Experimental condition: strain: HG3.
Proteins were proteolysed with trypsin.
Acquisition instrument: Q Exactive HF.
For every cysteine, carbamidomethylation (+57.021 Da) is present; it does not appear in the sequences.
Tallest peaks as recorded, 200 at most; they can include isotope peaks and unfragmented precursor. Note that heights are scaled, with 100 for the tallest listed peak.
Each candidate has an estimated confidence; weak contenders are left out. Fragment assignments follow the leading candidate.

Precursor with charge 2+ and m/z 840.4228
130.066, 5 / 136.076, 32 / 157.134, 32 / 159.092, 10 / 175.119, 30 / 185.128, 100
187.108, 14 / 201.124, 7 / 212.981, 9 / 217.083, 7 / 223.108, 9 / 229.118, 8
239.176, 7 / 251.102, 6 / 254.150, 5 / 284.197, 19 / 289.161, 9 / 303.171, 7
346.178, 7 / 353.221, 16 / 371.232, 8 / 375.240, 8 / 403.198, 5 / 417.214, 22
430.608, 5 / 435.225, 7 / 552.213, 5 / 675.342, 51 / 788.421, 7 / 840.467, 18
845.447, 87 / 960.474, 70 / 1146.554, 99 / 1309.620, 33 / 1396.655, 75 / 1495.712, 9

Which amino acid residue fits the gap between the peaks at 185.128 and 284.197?
The residue mass of valine (V) is 99.068, which matches the gap of 99.069.

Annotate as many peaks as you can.
175.12 y1 +R, 375.24 y3 +TV, 675.34 y6 +GNE, 788.42 y7 +L, 845.45 y8 +G, 960.47 y9 +D, 1146.55 y10 +W, 1309.62 y11 +Y, 1396.66 y12 +S, 1495.71 y13 +V, 185.13 b2 +IA, 284.20 b3 +V, 371.23 b4 +S, 353.22 b4-H2O, 157.13 a2, 187.11 VS internal, 201.12 TV internal, 223.11 SY-CO internal, 251.10 SY internal, 552.21 SYWD internal, 136.08 imm(Y), 159.09 imm(W)

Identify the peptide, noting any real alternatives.
#1 IAVSYWDGLGNETVR: confident, 99%

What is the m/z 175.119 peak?
The signal at m/z 175.119 corresponds to y1, namely the last residue (R), charge 1+.

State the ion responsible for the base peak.
The annotation at m/z 185.128 is b2, which stands for the first 2 residues (IA), charge 1+.